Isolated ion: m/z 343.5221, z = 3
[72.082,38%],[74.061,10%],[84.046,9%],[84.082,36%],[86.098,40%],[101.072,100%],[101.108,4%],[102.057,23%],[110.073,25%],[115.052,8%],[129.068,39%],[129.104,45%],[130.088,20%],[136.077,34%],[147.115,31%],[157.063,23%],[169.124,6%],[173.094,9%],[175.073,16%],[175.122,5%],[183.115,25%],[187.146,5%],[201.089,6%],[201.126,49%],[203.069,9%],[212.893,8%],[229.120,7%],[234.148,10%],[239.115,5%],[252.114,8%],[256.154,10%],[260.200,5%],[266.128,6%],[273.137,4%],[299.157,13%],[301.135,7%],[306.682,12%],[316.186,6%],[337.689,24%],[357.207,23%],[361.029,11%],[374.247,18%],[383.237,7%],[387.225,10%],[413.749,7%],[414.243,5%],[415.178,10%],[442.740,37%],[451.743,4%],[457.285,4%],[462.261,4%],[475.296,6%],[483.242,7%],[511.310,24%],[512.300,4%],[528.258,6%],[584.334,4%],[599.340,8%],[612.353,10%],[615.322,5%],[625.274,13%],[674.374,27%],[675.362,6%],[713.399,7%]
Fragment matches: {"101.072": "Q immonium", "129.104": "y1-H2O", "86.098": "L/I immonium", "84.082": "K-NH3 immonium", "147.115": "y1", "110.073": "H immonium", "357.207": "y6(2+)", "130.088": "y1-NH3", "175.073": "a2", "306.682": "y5(2+)", "234.148": "y2", "74.061": "y1(2+)", "612.353": "y5", "84.046": "Q-NH3 immonium", "203.069": "b2", "713.399": "y6", "413.749": "y7(2+)", "475.296": "y4", "101.108": "K immonium", "457.285": "y4-H2O", "462.261": "y8-H2O(2+)"}
Shortlist:
#1 SDLTHQISK	confident
Calculated mass: 1027.5298 Da | Precursor error: +14.2 ppm | Matched intensity: 42% | Bonds covered: 6 of 8 | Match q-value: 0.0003 | Protein: Peroxiredoxin-4 (PRDX4, Q13162) | Precursor neutral mass: 1027.544 Da

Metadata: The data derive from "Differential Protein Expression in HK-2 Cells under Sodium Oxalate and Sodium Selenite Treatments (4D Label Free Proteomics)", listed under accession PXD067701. The biological material was derived from Homo sapiens. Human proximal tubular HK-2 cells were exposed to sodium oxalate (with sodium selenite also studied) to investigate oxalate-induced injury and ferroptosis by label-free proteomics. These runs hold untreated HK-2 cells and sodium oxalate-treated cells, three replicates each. Recorded for this sample: strain: HK-2; material: cells; treatment: sodium oxalate. Proteins were subjected to digestion with trypsin. For these measurements the instrument was Q Exactive and fragmentation was done by HCD.